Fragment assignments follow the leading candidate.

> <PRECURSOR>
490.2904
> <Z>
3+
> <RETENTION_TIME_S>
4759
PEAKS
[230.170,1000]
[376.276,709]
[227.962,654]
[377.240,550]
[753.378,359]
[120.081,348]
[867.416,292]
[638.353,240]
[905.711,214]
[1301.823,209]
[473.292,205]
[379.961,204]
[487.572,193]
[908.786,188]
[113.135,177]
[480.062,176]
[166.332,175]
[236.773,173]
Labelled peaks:
F immonium 120.081
intact tag 230.170
y1 376.276
b1 377.240
b3 638.353
b4 753.378
b5 867.416
Leading candidate: [TMT6plex]-FFNDNILK[TMT6plex], probability 99%
Modified residues: a TMT 6/10/11-plex tag on the N-terminus and a TMT 6/10/11-plex tag on K8 | Elemental formula: C64[13C]8H111N13[15N]2O17 | Mass error: +0.2 ppm | Bond coverage: 5 of 7 | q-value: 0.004 | Source protein: Myosin heavy chain 95F (jar, Q01989) | Protein's organism: Drosophila melanogaster | Neutral mass: 1467.849 Da

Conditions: Organism(s): Drosophila melanogaster. Sample details: material: embryos; time: 18-24 h after egg laying; extract: anti-HA immunoprecipitation; mixed conditions: BRWD3-HA IP and Oregon-R control IP, 3 replicates each. Digest: trypsin. The mass spectrometer used was Orbitrap Fusion, with HCD as the fragmentation method.